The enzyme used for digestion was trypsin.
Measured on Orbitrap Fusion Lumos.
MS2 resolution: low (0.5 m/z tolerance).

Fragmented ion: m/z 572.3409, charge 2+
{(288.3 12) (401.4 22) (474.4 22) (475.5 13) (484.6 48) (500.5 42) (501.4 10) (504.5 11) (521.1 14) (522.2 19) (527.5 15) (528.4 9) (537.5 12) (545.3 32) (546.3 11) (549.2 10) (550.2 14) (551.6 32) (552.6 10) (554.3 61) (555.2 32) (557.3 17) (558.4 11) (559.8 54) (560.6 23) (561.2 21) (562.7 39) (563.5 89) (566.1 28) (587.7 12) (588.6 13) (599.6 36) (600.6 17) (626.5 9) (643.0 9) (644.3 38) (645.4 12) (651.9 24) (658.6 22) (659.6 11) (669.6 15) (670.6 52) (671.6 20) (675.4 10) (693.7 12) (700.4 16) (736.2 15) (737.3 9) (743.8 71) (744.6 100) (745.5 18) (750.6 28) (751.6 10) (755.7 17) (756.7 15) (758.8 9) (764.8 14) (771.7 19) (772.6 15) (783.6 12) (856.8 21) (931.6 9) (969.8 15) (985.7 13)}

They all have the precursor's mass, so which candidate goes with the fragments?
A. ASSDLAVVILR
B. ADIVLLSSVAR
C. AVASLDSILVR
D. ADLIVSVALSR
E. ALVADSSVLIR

The answer is ASSDLAVVILR, option A.

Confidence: 0.99
Peak identities: {"y2": 288.3, "y3": 401.4, "y4": 500.5, "y5": 599.6, "y6": 670.6, "y7": 783.6, "y9": 985.7, "b5": 474.4, "b6": 545.3, "b7": 644.3, "precursor-H2O++": 563.5, "y4 M+1": 501.4, "b6 M+1": 546.3, "y5 M+1": 600.6, "b7 M+1": 645.4, "y6 M+1": 671.6}